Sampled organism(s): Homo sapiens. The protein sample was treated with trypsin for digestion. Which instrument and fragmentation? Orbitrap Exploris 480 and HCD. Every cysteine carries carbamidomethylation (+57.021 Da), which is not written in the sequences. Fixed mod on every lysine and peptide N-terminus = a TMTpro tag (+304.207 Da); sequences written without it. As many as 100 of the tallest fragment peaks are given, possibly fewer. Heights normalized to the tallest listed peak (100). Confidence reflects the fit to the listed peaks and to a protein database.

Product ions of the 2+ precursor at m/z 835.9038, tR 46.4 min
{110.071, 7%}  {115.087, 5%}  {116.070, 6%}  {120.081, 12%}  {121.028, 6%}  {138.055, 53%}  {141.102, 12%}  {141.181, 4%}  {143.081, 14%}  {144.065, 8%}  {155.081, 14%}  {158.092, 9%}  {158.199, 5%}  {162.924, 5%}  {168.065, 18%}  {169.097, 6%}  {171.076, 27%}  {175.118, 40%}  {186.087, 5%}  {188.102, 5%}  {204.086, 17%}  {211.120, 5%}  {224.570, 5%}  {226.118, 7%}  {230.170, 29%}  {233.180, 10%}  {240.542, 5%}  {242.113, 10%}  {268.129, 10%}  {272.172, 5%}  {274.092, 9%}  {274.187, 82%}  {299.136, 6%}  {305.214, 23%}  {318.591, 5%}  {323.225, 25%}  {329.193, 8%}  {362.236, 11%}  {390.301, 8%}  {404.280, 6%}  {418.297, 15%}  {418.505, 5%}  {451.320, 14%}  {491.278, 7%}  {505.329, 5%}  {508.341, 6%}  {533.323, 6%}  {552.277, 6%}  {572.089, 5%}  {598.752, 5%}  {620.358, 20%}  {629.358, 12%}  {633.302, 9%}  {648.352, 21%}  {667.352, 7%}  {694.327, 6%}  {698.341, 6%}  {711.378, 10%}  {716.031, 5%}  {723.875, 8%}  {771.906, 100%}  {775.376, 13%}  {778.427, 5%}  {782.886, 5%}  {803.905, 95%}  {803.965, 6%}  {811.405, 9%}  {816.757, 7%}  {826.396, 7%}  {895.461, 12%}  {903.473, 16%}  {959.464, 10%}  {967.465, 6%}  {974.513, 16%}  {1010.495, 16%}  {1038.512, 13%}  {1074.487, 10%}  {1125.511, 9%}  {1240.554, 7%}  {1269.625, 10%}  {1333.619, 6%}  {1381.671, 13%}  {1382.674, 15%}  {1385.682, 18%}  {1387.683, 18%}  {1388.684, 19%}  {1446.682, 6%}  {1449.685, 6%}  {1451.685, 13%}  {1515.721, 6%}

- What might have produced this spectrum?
  IDDM(ox)TAAPM(ox)DVR (99%)

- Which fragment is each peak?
    158.09 y1-NH3
  175.12 y1
  274.19 y2
  305.21 tag ion
  390.30 a1
  418.30 b1
  505.33 a2
  533.32 b2
  620.36 a3
  633.30 y5
  648.35 b3
  711.38 y7-CH4SO
  775.38 y7
  803.91 precursor-CH4SO++
  903.47 b6-CH4SO
  959.46 y9-CH4SO
  967.47 b6
  974.51 b7-CH4SO
  1038.51 b7
  1074.49 y10-CH4SO
  1333.62 b10-CH4SO

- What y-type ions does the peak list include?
  y1, y2, y5 and y7.

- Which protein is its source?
  Replication protein A 32 kDa subunit (RPA2, P15927), residues 94 to 105.

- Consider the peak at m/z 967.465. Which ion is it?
  m/z 967.465 is identified as b6, representing the first 6 residues (IDDMTA), charge 1+.

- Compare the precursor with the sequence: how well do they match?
  Theoretical m/z 835.9061; mass error -2.7 ppm.